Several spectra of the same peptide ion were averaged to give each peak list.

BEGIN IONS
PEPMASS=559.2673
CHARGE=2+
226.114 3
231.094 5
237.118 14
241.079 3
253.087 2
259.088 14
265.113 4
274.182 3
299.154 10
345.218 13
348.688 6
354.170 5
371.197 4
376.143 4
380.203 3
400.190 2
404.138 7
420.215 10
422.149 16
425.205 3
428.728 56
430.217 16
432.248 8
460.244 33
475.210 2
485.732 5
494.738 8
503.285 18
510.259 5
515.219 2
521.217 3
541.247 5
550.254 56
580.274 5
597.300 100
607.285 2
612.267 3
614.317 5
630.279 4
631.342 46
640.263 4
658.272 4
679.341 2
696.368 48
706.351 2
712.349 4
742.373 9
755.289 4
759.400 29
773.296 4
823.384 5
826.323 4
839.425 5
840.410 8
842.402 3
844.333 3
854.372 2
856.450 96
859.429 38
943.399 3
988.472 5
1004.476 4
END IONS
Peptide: EEYVHDAVR
Assignment confidence: 0.99
Competing matches: n/a
Chemical formula: C48H72N14O17; Intensity explained: 54%; Bonds covered: 8 of 8; Stretches of unproven order: none
Peak assignments:
* 597.300 = y5
* 550.254 = precursor-H2O 2+
* 696.368 = y6
* 859.429 = y7
* 460.244 = y4
* 422.149 = b3
* 430.217 = y7 2+
* 259.088 = b2
* 345.218 = y3
* 299.154 = y5 2+
* 494.738 = y8 2+
* 404.138 = b3-H2O
* 348.688 = y6 2+
* 231.094 = a2
* 580.274 = y5-NH3
* 485.732 = y8-H2O 2+
* 988.472 = y8
* 773.296 = b6
* 755.289 = b6-H2O
* 658.272 = b5
* 640.263 = b5-H2O
* 826.323 = b7-H2O
* 630.279 = a5
* 521.217 = b4
* 842.402 = y7-NH3
* 241.079 = b2-H2O
* 943.399 = b8
* 844.333 = b7
* 274.182 = y2
* 253.087 = internal HD
* 400.190 = internal YVH
* 679.341 = y6-NH3
* 515.219 = internal YVHD

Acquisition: Sampled organism(s): Zea mays. Note that fragmentation was by CID.